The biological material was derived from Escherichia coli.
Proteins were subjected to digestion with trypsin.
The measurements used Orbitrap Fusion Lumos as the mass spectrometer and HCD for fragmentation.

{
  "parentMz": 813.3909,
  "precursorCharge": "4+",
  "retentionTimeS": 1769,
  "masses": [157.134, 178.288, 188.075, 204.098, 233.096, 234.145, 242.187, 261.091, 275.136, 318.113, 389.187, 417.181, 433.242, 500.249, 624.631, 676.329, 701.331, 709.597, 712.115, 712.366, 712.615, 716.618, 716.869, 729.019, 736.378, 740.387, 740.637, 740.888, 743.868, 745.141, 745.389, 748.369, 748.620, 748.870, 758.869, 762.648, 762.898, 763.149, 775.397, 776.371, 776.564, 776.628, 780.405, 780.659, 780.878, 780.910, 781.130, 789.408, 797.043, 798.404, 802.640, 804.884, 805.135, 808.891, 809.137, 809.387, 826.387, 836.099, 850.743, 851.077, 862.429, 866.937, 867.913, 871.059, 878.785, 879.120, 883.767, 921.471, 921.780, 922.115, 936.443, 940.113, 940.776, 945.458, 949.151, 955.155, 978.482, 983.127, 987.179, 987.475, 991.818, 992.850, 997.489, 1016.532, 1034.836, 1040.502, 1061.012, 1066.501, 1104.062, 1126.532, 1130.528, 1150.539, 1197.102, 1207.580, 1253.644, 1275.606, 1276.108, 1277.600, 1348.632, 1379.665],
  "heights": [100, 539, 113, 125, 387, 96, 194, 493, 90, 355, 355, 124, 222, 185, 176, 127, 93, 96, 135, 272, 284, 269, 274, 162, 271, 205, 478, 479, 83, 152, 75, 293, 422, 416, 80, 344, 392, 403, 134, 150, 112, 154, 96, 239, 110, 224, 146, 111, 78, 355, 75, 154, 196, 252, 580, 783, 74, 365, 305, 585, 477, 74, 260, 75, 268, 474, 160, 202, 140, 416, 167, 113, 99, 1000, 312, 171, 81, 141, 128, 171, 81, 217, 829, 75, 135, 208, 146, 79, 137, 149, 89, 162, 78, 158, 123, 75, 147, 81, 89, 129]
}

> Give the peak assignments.
234.145 -> y2; 433.242 -> y5; 676.329 -> y7; 775.397 -> y8; 862.429 -> y9; 500.249 -> y10 2+; 1130.528 -> y11; 1277.600 -> y12; 1348.632 -> y13; 867.913 -> y17 2+; 936.443 -> y18 2+; 624.631 -> y18 3+; 729.019 -> y21 3+; 1150.539 -> y22 2+; 1275.606 -> y24 2+; 850.743 -> y24 3+; 883.767 -> y25 3+; 921.780 -> y26 3+; 945.458 -> y27 3+; 978.482 -> y28 3+; 997.489 -> y29 3+; 748.369 -> y29 4+; 1040.502 -> y30 3+; 261.091 -> b2; 318.113 -> b3; 417.181 -> b4; 701.331 -> b7; 1066.501 -> b10; 1379.665 -> b13; 758.869 -> b14 2+; 987.475 -> b19 2+; 1061.012 -> b20 2+; 1126.532 -> b21 2+; 797.043 -> b22 3+; 940.113 -> b26 3+; 233.096 -> a2; 389.187 -> a4; 808.891 -> prec-H2O 4+; 809.137 -> prec-NH3 4+; 748.620 -> y29 4+ isotope; 748.870 -> y29 4+ 2nd isotope; 809.387 -> prec-NH3 4+ isotope; 851.077 -> y24 3+ isotope; 922.115 -> y26 3+ isotope; 1276.108 -> y24 2+ isotope

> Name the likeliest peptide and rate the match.
1) MEGVANVHLDALEHGDTIAFMHSVQDGAASK: 0.99